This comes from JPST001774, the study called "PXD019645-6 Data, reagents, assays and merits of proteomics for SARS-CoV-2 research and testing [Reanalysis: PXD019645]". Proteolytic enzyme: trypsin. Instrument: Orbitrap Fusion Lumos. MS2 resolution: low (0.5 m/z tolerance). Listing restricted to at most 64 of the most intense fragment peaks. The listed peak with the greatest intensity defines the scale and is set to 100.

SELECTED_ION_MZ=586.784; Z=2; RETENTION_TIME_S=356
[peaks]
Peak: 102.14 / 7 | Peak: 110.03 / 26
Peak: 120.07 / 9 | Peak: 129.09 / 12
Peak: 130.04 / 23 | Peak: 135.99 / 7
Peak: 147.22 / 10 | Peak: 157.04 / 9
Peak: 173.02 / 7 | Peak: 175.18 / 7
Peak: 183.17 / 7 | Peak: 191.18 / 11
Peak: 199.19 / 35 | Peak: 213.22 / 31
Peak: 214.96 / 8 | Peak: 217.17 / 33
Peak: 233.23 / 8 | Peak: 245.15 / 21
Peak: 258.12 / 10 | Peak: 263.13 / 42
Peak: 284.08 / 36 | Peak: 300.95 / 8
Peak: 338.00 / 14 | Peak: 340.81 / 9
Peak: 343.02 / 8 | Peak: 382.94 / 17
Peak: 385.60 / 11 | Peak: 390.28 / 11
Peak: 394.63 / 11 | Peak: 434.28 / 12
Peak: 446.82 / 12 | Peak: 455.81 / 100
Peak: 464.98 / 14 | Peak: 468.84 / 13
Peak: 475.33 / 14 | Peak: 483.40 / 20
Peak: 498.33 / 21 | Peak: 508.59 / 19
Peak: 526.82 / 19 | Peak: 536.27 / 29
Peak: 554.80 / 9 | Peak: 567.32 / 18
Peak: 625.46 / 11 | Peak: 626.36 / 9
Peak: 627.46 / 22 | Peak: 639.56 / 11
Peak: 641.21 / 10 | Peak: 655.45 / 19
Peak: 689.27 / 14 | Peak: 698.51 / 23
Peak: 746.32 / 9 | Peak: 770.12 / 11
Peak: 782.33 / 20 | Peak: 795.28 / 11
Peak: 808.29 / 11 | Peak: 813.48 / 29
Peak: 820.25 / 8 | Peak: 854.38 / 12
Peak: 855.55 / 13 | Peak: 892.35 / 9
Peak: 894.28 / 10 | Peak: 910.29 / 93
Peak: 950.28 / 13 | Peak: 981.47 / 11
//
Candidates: {"M[+15.9949]DPDLSLTHK": "99%"}
Elemental formula: C49H81N13O18S
Bonds covered: 6 of 9
Annotated peaks: y8++ = 455.81 | y8 = 910.29 | b2 = 263.13 | y2 = 284.08 | y7 = 813.48 | imm H = 110.03 | y1-NH3 = 130.04 | y6 = 698.51 | y4 = 498.33 | b2-H2O = 245.15 | y5-H2O = 567.32 | b4 = 475.33 | y1-H2O = 129.09 | y1 = 147.22 | a1 = 120.07